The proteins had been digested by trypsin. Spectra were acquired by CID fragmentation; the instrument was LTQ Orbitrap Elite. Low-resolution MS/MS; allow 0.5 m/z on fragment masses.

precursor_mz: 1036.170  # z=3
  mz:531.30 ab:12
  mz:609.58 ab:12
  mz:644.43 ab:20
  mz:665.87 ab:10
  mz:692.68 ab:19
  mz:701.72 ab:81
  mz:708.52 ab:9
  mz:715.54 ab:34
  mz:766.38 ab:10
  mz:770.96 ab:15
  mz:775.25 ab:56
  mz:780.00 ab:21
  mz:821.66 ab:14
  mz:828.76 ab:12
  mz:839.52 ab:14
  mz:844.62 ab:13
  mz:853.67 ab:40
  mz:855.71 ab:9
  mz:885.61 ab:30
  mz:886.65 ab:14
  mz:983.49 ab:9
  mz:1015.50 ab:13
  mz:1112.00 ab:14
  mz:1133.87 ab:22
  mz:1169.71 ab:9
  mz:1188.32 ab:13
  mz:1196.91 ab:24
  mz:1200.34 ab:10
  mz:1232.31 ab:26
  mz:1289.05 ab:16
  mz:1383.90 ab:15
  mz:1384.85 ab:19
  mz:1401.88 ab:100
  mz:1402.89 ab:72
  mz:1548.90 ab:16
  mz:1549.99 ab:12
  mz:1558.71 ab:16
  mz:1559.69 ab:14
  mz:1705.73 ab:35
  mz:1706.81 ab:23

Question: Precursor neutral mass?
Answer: 3105.488 Da; that is (m/z − 1.00728) times 3.

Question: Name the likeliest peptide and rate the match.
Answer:
#1 VHGLSDVM[Oxidation]QGEM[Oxidation]LEFPGNTFGLALNLER	confident, 99%

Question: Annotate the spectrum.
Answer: y4 at 531.30, b6 at 609.58, y5 at 644.43, y13 2+ at 701.72, b7 at 708.52, y6 at 715.54, b14-H2O 2+ at 770.96, y14 2+ at 775.25, b14 2+ at 780.00, y7 at 828.76, y15 2+ at 839.52, b15-H2O 2+ at 844.62, b15 2+ at 853.67, b8 at 855.71, y8 at 885.61, y8 isotope at 886.65, b9 at 983.49, b20 2+ at 1112.00, y10 at 1133.87, b11 at 1169.71, b22 2+ at 1196.91, y21 2+ at 1200.34, b23 2+ at 1232.31, b24 2+ at 1289.05, y13-H2O at 1383.90, y13-NH3 at 1384.85, y13 at 1401.88, y13 isotope at 1402.89, y14 at 1548.90, y14 isotope at 1549.99, b14 at 1558.71, b14 isotope at 1559.69, b15 at 1705.73, b15 isotope at 1706.81

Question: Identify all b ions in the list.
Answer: b6, b7, b8, b9, b11, b14, b15, b20, b22, b23 and b24.

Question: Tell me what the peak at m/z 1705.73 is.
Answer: The ion b15 gives the peak at m/z 1705.73; it corresponds to the first 15 residues (VHGLSDVMQGEMLEF), charge 1+.

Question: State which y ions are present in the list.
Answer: y4, y5, y6, y7, y8, y10, y13, y14, y15 and y21.